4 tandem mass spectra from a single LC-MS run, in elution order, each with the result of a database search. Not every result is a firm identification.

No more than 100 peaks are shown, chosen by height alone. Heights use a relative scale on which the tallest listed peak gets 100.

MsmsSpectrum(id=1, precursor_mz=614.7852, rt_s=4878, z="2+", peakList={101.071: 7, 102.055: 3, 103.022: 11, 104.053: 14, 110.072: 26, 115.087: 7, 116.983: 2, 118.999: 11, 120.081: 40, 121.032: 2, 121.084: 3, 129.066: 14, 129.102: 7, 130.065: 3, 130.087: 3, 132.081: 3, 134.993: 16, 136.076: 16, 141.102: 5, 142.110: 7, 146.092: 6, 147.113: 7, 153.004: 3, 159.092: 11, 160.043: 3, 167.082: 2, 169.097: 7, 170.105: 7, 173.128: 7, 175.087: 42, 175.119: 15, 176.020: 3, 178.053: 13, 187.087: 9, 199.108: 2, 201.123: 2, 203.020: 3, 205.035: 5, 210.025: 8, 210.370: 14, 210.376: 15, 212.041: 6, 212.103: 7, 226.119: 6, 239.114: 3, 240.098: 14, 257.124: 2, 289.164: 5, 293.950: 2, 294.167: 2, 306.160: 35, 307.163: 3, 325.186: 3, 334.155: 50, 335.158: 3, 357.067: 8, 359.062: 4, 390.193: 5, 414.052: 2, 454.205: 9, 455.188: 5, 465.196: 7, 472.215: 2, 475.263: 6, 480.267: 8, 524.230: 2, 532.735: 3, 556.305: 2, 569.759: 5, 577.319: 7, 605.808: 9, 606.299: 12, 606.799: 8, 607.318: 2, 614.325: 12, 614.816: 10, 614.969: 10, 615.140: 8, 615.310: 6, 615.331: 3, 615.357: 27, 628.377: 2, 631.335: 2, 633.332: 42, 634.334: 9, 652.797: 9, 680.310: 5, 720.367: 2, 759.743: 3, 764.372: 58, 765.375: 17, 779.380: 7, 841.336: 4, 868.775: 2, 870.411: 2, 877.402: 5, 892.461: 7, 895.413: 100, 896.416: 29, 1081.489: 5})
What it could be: {"FWMMGTATQR": "99%"}
Protein: Zinc finger protein 155 (ZNF155, Q12901); Residues: 65-74; Stretches of unproven order: G5-T6, A7-Q9
Ion assignments:
| m/z | ion |
|---|---|
| 895.41 | y(8) |
| 764.37 | y(7) |
| 334.16 | b(2) |
| 633.33 | y(6) |
| 120.08 | imm. F |
| 306.16 | a(2) |
| 896.42 | y(8)+i |
| 765.38 | y(7)+i |
| 175.12 | y(1) |
| 104.05 | imm. M |
| 159.09 | imm. W |
| 634.33 | y(6)+i |
| 101.07 | imm. Q |
| 465.20 | b(3) |
| 475.26 | y(4) |
| 877.40 | y(8)-H2O |
| 1081.49 | y(9) |
| 121.08 | imm. F+i |
| 307.16 | a(2)+i |
| 335.16 | b(2)+i |
| 532.74 | y(9)-NH3²⁺ |

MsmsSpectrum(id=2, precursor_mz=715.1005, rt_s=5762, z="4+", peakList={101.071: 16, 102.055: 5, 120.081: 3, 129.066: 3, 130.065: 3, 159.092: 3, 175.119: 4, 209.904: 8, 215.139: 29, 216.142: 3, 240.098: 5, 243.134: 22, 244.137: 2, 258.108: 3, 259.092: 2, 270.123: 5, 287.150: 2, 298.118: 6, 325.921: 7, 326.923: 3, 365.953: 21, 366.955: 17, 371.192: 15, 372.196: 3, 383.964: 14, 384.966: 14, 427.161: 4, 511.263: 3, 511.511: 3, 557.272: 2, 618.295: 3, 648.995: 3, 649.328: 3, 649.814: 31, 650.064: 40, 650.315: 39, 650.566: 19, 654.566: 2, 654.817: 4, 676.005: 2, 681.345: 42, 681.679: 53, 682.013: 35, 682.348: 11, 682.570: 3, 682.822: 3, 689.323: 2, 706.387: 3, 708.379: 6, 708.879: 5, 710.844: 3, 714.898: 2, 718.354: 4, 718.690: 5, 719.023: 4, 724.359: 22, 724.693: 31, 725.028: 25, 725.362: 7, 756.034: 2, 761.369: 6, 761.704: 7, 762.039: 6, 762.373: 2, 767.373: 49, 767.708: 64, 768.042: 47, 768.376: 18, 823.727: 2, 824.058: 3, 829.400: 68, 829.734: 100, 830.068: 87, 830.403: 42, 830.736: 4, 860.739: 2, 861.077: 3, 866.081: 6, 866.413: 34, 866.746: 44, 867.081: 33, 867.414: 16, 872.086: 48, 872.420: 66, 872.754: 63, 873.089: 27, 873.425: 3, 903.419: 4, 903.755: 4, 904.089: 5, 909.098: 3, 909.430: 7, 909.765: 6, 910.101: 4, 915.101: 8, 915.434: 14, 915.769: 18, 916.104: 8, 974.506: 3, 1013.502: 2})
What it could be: {"LEQWEEPWVEDRERPEFQAVQR with an M+1 precursor": "90%"}
Protein: Zinc finger protein 707 (ZNF707, Q96C28); Residues: 60-81; Stretches of unproven order: W8-D11, R12-R14, P15-Q21
Ion assignments:
| m/z | ion |
|---|---|
| 829.73 | y(19)³⁺+i |
| 830.07 | y(19)³⁺+2i |
| 829.40 | y(19)³⁺ |
| 872.42 | y(20)³⁺+i |
| 767.71 | y(18)³⁺+i |
| 872.75 | y(20)³⁺+2i |
| 681.68 | y(16)³⁺+i |
| 767.37 | y(18)³⁺ |
| 872.09 | y(20)³⁺ |
| 768.04 | y(18)³⁺+2i |
| 681.35 | y(16)³⁺ |
| 830.40 | y(19)³⁺+3i |
| 682.01 | y(16)³⁺+2i |
| 724.69 | y(17)³⁺+i |
| 215.14 | a(2) |
| 873.09 | y(20)³⁺+3i |
| 725.03 | y(17)³⁺+2i |
| 724.36 | y(17)³⁺ |
| 243.13 | b(2) |
| 768.38 | y(18)³⁺+3i |
| 915.77 | y(21)³⁺+2i |
| 101.07 | imm. Q |
| 371.19 | b(3) |
| 915.43 | y(21)³⁺+i |
| 682.35 | y(16)³⁺+3i |
| 916.10 | y(21)³⁺+3i |
| 915.10 | y(21)³⁺ |
| 725.36 | y(17)³⁺+3i |
| 708.38 | y(11)²⁺ |
| 102.06 | imm. E |
| 240.10 | internal-EQ-H2O |
| 708.88 | y(11)²⁺+i |
| 175.12 | y(1) |
| 159.09 | imm. W |
| 216.14 | a(2)+i |
| 649.33 | y(15)³⁺+i |
| 372.20 | b(3)+i |
| 120.08 | imm. F |
| 649.00 | y(15)³⁺ |
| 258.11 | internal-EQ |
| 974.51 | y(8) |
| 259.09 | internal-EE |
| 244.14 | b(2)+i |
| 557.27 | b(4) |

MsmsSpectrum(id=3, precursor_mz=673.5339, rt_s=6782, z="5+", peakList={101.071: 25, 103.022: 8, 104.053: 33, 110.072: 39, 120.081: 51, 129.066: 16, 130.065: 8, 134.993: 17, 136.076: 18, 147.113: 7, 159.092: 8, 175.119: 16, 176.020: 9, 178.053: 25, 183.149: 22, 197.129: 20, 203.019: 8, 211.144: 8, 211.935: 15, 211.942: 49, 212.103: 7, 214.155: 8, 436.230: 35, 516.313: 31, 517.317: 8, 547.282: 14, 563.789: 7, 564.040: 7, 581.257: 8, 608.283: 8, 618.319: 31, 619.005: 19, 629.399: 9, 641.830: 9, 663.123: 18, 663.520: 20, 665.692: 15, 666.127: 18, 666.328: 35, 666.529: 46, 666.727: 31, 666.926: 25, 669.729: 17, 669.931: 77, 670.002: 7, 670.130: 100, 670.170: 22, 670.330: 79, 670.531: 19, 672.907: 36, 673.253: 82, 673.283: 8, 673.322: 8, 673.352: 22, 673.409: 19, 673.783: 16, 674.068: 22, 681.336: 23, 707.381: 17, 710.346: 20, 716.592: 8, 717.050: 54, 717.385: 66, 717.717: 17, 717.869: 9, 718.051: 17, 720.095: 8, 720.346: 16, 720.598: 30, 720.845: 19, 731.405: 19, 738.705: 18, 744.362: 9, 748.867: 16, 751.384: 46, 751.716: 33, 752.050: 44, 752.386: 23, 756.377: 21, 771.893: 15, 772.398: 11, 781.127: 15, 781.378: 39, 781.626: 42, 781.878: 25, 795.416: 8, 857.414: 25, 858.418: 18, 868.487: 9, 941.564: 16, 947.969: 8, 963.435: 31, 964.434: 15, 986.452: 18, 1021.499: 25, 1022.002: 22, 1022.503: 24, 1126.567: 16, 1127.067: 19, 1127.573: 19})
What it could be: {"QLMINHENMPIFSQHTLLTQEFYDREK with an M+1 precursor": "70%", "Q[+0.9840]LMINHENMPIFSQHTLLTQEFYDREK": "10%", "QLMIN[+0.9840]HENMPIFSQHTLLTQEFYDREK": "5%"}
Protein: Zinc finger protein 461 (ZNF461, Q8TAF7); Residues: 164-190
Ion assignments for the leading candidate:
| m/z | ion |
|---|---|
| 670.13 | parent-NH3⁵⁺+i |
| 670.33 | parent-NH3⁵⁺+2i |
| 669.93 | parent-NH3⁵⁺ |
| 120.08 | imm. F |
| 751.38 | y(18)³⁺ |
| 752.05 | y(18)³⁺+2i |
| 110.07 | imm. H |
| 751.72 | y(18)³⁺+i |
| 104.05 | imm. M |
| 963.44 | b(8)-NH3 |
| 857.41 | y(6) |
| 1021.50 | y(16)²⁺ |
| 101.07 | a(1) |
| 1022.50 | y(16)²⁺+2i |
| 681.34 | y(16)³⁺ |
| 752.39 | y(18)³⁺+3i |
| 1022.00 | y(16)²⁺+i |
| 710.35 | y(5) |
| 1127.57 | y(18)²⁺+2i |
| 670.53 | parent-NH3⁵⁺+3i |
| 1127.07 | y(18)²⁺+i |
| 858.42 | y(6)+i |
| 986.45 | y(7) |
| 136.08 | imm. Y |
| 669.73 | parent-H2O⁵⁺ |
| 1126.57 | y(18)²⁺ |
| 720.35 | b(6)-NH3 |
| 771.89 | y(12)²⁺ |
| 964.43 | b(8)-NH3+i |
| 547.28 | y(4) |
| 772.40 | y(12)²⁺+i |
| 214.16 | a(2) |
| 947.97 | y(15)²⁺ |
| 608.28 | y(9)²⁺ |
| 130.07 | y(2)-NH3²⁺ |
| 147.11 | y(1) |

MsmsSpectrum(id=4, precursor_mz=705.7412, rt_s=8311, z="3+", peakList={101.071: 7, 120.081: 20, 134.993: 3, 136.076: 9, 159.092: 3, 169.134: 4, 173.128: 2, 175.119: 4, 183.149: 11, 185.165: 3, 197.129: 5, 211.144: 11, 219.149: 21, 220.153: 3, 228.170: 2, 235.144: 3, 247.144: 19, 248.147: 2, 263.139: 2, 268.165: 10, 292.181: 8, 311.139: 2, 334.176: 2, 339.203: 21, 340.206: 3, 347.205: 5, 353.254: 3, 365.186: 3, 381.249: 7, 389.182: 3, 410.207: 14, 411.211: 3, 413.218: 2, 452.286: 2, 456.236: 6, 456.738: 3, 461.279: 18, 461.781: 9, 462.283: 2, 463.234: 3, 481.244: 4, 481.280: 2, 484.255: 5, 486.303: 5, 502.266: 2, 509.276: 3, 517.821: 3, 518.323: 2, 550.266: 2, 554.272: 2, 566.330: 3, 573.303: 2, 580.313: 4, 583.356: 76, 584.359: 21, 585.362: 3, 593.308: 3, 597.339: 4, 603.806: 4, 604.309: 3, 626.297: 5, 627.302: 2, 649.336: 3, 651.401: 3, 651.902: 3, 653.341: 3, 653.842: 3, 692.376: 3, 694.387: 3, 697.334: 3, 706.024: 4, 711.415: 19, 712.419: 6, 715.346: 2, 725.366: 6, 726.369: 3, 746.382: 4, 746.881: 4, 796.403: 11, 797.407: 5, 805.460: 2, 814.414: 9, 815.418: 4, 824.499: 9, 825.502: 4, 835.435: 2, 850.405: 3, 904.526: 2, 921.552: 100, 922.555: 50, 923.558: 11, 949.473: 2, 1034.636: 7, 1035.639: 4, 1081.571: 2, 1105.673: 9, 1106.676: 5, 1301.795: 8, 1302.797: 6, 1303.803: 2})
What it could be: {"VFYVASFPVALPLQPPTLR": "99%"}
Protein: Sterile alpha motif domain-containing protein 11 (SAMD11, Q96NU1); Residues: 608-626; Stretches of unproven order: V1-F2, S6-F7, P8-V9, P16-L18
Ion assignments:
| m/z | ion |
|---|---|
| 921.55 | y(8) |
| 583.36 | y(5) |
| 922.56 | y(8)+i |
| 219.15 | a(2) |
| 584.36 | y(5)+i |
| 339.20 | internal-PLQ |
| 120.08 | imm. F |
| 247.14 | b(2) |
| 711.42 | y(6) |
| 461.28 | y(8)²⁺ |
| 410.21 | b(3) |
| 211.14 | internal-LP |
| 796.40 | b(7)-H2O |
| 923.56 | y(8)+2i |
| 183.15 | internal-LP-CO |
| 268.17 | internal-PVA |
| 461.78 | y(8)²⁺+i |
| 1105.67 | y(10) |
| 136.08 | imm. Y |
| 824.50 | y(7) |
| 814.41 | b(7) |
| 292.18 | y(5)²⁺ |
| 1301.80 | y(12) |
| 1034.64 | y(9) |
| 101.07 | imm. Q |
| 381.25 | internal-PVAL |
| 1302.80 | y(12)+i |
| 712.42 | y(6)+i |
| 486.30 | y(4) |
| 1106.68 | y(10)+i |
| 797.41 | b(7)-H2O+i |
| 197.13 | internal-PV |
| 347.21 | y(6)-H2O²⁺ |
| 481.24 | internal-FYVA |
| 815.42 | b(7)+i |
| 580.31 | b(5) |
| 169.13 | internal-PV-CO |
| 825.50 | y(7)+i |
| 175.12 | y(1) |
| 1035.64 | y(9)+i |
| 411.21 | b(3)+i |
| 340.21 | internal-PLQ+i |
| 235.14 | y(4)-NH3²⁺ |
| 651.90 | y(12)²⁺+i |
| 220.15 | a(2)+i |
| 566.33 | y(5)-NH3 |
| 509.28 | b(4) |
| 651.40 | y(12)²⁺ |
| 694.39 | y(6)-NH3 |
| 585.36 | y(5)+2i |
| 649.34 | b(6)-H2O |
| 517.82 | y(9)²⁺ |
| 263.14 | internal-YV |
| 904.53 | y(8)-NH3 |
| 1303.80 | y(12)+2i |
| 1081.57 | b(10) |
| 248.15 | b(2)+i |
| 311.14 | internal-FY |
| 334.18 | internal-YVA |
| 518.32 | y(9)²⁺+i |
| 452.29 | internal-LPLQ |
| 462.28 | y(8)²⁺+2i |
| 481.28 | a(4) |

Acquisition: Material from Homo sapiens was analysed. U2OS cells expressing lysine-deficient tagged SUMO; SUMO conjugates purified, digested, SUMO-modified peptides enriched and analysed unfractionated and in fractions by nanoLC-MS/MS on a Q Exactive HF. Sample details: strain: U2OS; material: cells; method: Q Exactive HF. Peptides were produced with trypsin as the protease. The data were collected using HCD fragmentation.